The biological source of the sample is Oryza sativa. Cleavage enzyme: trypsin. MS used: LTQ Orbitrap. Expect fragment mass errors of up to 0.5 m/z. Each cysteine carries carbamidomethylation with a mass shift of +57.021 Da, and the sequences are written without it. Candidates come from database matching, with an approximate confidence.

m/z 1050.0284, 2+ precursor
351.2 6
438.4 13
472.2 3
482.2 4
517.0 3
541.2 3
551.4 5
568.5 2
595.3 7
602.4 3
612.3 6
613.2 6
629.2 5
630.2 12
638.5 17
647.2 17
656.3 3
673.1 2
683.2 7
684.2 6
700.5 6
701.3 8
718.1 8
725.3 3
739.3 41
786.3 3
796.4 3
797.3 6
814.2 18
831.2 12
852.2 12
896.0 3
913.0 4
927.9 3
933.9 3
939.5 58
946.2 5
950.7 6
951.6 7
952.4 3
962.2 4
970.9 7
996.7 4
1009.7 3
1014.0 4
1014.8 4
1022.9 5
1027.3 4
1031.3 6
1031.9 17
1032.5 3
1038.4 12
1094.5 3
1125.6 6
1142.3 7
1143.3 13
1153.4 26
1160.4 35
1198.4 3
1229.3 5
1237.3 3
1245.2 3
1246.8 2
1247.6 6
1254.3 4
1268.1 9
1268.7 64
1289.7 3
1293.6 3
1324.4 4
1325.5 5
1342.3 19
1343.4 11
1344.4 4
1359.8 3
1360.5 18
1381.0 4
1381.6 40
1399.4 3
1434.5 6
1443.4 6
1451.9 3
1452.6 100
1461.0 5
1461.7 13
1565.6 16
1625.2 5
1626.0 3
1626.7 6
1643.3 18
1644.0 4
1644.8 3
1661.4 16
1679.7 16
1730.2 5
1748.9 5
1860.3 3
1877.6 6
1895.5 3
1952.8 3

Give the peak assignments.
1452.6 y14 | 1268.7 y12 | 939.5 y9 | 739.3 y7 | 1381.6 y13 | 1160.4 b11 | 1153.4 y11 | 1360.5 b13 | 814.2 b8-NH3 | 638.5 y6 | 647.2 b6 | 1565.6 y15 | 1679.7 y16 | 438.4 y4 | 1143.3 b11-NH3 | 1461.7 b14 | 1038.4 y10 | 630.2 b6-NH3 | 852.2 y8 | 831.2 b8 | 701.3 b7-NH3 | 1142.3 b11-H2O | 970.9 y18++ | 1434.5 y14-H2O | 351.2 y3 | 1247.6 b12 | 1748.9 b17 | 1229.3 b12-H2O | 629.2 b6-H2O | 946.2 b9 | 1952.8 b19 | 517.0 b5-NH3

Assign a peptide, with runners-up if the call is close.
ASNFNIALDDVSITSLSFGK
Certainty: 0.99